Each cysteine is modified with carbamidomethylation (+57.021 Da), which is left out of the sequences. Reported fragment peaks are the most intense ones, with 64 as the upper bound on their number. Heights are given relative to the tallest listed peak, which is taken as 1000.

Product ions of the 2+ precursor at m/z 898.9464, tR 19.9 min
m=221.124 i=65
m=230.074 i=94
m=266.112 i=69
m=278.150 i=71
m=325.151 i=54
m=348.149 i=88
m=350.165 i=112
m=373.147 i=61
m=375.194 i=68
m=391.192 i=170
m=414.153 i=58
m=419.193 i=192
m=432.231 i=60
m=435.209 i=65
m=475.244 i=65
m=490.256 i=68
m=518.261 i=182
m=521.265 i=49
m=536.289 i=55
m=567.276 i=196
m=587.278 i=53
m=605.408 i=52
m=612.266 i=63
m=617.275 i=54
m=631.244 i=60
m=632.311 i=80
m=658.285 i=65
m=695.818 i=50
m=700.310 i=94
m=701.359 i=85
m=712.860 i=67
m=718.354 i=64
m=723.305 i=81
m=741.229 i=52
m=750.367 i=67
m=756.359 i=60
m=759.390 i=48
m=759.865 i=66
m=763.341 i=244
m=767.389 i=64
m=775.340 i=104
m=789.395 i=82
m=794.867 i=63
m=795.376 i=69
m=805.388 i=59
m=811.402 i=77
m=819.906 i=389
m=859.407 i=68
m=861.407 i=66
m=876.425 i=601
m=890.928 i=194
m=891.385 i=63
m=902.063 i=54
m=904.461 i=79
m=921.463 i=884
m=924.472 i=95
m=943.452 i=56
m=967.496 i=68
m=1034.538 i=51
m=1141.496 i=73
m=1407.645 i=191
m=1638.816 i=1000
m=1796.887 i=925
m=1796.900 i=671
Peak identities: {"567.276": "y4+", "767.389": "y6+ +LS", "921.463": "y8+ +PG", "1034.538": "y9+ +I", "1638.816": "y14+", "819.906": "y14++", "419.193": "b4+", "518.261": "b5+ +V", "632.311": "b6+ +N", "763.341": "b7+ +M", "876.425": "b8+ +I", "750.367": "y6-NH3+", "811.402": "y14-NH3++", "859.407": "b8-NH3+", "1796.887": "precursor+", "718.354": "internal-PYVNMI"}
Potential peptides:
#1 ASPYVNMIPGLSYQEK [99%]
Mods: none
Theoretical neutral mass: 1795.8815 Da
Share of listed intensity explained: 55%
Bonds covered: 8 of 15
Source protein: Vacuolar protein sorting-associated protein 16 (VPS16, Q03308)
Residues: 732-747
Observed mass: 1795.878 Da
Order not fixed by the main ion series: A1-S2, P3-Y4, P9-G10, L11-S12, Y13-K16

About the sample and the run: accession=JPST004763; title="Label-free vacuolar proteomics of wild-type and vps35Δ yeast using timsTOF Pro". The sample was sourced from Saccharomyces cerevisiae. Vacuoles were isolated from wild-type and vps35 deletion Saccharomyces cerevisiae grown to stationary phase and analysed by label-free proteomics. The aim was to identify retromer cargoes that accumulate in vacuoles when the retromer subunit Vps35 is missing. Recorded for this sample: strain: BY4741; material: isolated vacuoles; genotype: vps35 deletion; time: stationary phase. Proteolytic enzyme: trypsin. Spectra were acquired on timsTOF Pro.